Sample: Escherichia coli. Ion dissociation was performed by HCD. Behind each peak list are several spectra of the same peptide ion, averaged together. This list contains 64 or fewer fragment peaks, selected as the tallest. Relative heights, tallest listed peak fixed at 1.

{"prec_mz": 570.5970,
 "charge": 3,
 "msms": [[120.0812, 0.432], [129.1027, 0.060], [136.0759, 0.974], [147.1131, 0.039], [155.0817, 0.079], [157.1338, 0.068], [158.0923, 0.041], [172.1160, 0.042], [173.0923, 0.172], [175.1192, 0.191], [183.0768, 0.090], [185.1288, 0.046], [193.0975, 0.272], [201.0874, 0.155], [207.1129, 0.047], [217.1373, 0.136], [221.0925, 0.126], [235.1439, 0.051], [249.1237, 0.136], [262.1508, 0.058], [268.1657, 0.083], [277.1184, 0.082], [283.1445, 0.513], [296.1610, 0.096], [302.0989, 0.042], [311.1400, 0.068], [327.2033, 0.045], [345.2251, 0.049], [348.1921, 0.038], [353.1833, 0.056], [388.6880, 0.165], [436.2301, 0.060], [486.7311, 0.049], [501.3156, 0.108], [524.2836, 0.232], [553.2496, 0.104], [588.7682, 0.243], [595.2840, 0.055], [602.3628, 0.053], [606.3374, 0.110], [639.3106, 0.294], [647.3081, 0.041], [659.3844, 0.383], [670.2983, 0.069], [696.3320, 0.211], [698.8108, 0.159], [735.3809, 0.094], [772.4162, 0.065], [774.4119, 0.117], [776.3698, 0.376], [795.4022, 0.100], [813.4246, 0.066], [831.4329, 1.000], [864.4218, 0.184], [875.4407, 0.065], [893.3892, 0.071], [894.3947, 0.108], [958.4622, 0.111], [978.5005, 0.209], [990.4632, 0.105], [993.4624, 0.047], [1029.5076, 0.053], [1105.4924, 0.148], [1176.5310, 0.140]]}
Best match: EAIGYADS(fo)VHDYVSR (firm)
Formula: C74H108N20O27 | Theoretical neutral mass: 1708.7693 Da | Share of listed intensity explained: 47% | Cleavages seen: 12 of 14 | Protein: Bacterioferritin (bfr, P0ABD3) | Protein positions: 103-117 | Taxon: Escherichia coli | Order taken from the database: E1-A2, Y12-V13
Assigned peaks:
imm Y: 136.08
internal-AI-CO: 157.13
y1-NH3: 158.09
a2: 173.09
y1: 175.12
b2-H2O: 183.08
internal-AI: 185.13
internal-GY-CO: 193.10
b2: 201.09
internal-GY: 221.09
y2: 262.15
b3-H2O: 296.16
internal-ADS(fo): 302.10
b4-H2O: 353.18
y6++: 388.69
y8-H2O++: 486.73
y4: 524.28
y9++: 553.25
y10++: 588.77
y5: 639.31
y11++: 670.30
y12++: 698.81
y6: 776.37
y7: 875.44
y8: 990.46
y9: 1105.49
y10: 1176.53